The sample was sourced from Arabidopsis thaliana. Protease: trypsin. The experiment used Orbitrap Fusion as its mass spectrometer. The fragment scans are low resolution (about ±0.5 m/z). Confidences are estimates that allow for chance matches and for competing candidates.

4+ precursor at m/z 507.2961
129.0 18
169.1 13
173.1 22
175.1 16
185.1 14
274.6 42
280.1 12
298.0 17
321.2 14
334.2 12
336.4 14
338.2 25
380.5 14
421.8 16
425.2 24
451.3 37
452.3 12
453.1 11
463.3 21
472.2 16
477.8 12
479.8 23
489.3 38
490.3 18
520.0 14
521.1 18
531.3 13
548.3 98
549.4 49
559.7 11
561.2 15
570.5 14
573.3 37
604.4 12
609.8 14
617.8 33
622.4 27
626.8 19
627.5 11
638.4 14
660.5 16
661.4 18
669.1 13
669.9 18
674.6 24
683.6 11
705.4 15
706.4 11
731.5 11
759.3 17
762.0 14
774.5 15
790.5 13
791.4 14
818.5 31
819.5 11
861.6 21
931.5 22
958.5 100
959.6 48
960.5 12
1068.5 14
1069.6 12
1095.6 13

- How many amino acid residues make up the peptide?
  Peptide length = 18 residues.

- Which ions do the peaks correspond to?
  y1 175.1, y2 338.2, y3 451.3, y4 548.3, y4++ 274.6, y5 661.4, y6 774.5, y7 861.6, y8 958.5, y8++ 479.8, y9 1095.6, y13++ 762.0, y14++ 790.5, y15+++ 573.3, b8 818.5, b9 931.5, b10 1068.5, b12++ 626.8, b13++ 683.6, y4-NH3 531.3, b12-H2O++ 617.8, y3 13C 452.3, b8 13C 819.5, y8 13C 959.6, b10 13C 1069.6

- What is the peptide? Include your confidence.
  IPVHGTVNIHPSLLPLYR
Confidence: near certain, 99%

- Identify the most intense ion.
  That's y8 at m/z 958.5, in other words the last 8 residues (PSLLPLYR), charge 1+.

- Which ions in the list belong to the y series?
  y1, y2, y3, y4, y5, y6, y7, y8, y9, y13, y14 and y15.